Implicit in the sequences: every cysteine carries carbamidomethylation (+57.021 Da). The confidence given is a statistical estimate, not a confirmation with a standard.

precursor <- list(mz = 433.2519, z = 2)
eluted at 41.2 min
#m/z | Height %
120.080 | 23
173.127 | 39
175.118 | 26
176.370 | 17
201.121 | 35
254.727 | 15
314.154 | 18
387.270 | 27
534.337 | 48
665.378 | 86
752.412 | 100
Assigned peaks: 175.118 [y1]; 387.270 [y3]; 534.337 [y4]; 665.378 [y5]; 752.412 [y6]; 201.121 [b2]; 314.154 [b3-H2O]; 173.127 [a2]; 120.080 [immonium F]
Best candidate: LSMFVLR, probability 0.99
Chemical formula: C40H68N10O9S
Calculated monoisotopic mass: 864.4891 Da
Matched intensity: 93%
Cleavages seen: 5 of 6
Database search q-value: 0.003
Neutral mass: 864.489 Da
Order not shown by the fragments: V5-L6

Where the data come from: The proteins were cleaved with trypsin. Fragmentation by HCD; spectra measured on Orbitrap Exploris 480.